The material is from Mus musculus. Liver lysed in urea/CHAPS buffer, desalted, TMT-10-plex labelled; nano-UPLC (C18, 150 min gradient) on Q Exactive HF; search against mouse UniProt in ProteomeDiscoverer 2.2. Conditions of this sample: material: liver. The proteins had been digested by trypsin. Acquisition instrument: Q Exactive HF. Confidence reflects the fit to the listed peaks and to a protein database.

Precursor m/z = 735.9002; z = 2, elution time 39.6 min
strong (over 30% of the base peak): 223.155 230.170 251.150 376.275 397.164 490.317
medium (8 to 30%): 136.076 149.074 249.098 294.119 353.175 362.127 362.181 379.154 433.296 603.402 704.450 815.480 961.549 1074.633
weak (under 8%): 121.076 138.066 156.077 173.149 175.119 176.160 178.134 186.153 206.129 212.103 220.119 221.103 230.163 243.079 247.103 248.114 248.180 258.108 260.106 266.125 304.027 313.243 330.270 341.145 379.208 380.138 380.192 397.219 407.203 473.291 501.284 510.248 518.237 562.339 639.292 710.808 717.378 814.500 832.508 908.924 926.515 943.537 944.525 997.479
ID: MQHLEQTLNK(tmt)
Certainty: 99%
Runners-up: n/a
Mods: a TMT 6/10/11-plex tag on K10
Precursor mass error: -0.3 ppm
Explained intensity: 72%
Backbone bonds with an ion: 8 of 9
Explained peaks: 223.155 internal HL-CO, 230.170 intact tag, 243.079 b2-NH3, 251.150 internal HL, 258.108 internal EQ, 260.106 b2, 266.125 internal QH, 362.181 internal HLE-H2O, 376.275 y1, 379.154 b3-H2O, 379.208 internal QHL, 380.138 b3-NH3, 380.192 internal HLE, 397.164 b3, 473.291 y2-NH3, 490.317 y2, 510.248 b4, 603.402 y3, 639.292 b5, 704.450 y4, 814.500 y5-H2O, 815.480 y5-NH3, 832.508 y5, 943.537 y6-H2O, 944.525 y6-NH3, 961.549 y6, 1074.633 y7